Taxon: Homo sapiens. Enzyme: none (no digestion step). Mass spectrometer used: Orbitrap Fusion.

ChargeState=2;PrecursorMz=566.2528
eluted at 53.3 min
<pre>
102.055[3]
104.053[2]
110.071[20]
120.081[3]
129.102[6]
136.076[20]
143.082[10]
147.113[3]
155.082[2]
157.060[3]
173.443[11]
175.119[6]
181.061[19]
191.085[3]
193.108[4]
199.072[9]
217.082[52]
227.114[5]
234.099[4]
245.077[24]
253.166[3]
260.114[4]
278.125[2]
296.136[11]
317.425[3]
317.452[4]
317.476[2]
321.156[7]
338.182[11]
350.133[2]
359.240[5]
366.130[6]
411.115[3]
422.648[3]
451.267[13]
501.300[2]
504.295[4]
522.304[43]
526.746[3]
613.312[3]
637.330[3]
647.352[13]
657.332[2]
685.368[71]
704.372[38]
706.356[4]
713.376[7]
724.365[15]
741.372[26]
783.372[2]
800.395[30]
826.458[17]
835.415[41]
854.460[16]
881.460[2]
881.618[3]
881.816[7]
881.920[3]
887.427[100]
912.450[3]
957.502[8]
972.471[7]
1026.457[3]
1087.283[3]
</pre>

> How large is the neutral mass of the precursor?
It is 1130.491 Da, since (m/z − 1.00728) × 2 gives that value.

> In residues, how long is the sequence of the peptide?
9 residues long.

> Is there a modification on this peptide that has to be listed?
None.

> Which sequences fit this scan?
DESDYALRY
Estimated probability: 99%

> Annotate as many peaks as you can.
887.427,y7+
685.368,y5+
217.082,a2+
522.304,y4+
800.395,y6+
245.077,b2+
136.076,Y immonium
451.267,y3+
338.182,y2+
321.156,y2-NH3+
366.130,int SDY
504.295,y4-H2O+
102.055,E immonium
783.372,y6-NH3+
350.133,int DYA
Probable co-eluting peptide: GTHMGPFVER, 2+, precursor 565.78. Ions: y1+ 175.119, b3+ 296.136, y5+ 647.352, y6+ 704.372, y7+ 835.415, y8+ 972.471